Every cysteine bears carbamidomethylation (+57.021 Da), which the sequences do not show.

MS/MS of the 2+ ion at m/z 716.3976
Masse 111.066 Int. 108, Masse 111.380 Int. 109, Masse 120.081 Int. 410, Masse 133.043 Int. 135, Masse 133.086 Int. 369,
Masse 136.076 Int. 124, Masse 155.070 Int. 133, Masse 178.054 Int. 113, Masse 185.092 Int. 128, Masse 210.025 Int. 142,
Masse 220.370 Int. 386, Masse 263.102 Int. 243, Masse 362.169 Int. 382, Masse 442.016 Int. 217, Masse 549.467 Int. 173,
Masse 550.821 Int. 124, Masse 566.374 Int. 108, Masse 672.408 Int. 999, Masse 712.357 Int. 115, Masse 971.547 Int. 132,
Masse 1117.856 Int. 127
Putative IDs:
  FDVVIADPPAFIK [strong]
Chemical formula: C70H106N14O18
Calculated mass: 1430.7810 Da
Mass error: -0.2 ppm
Matched intensity: 45%
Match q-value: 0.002
Precursor neutral mass: 1430.781 Da
Order taken from the database: F1-D2, I5-D7, P8-K13
Ion assignments: immonium F = 120.081, b2 = 263.102, b3 = 362.169, y6 = 672.408, y9 = 971.547

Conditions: enzyme=trypsin. Mass spectrometer: Orbitrap Fusion. The peak lists were processed by MaxQuant, which moves fragments of known charge to their 1+ m/z.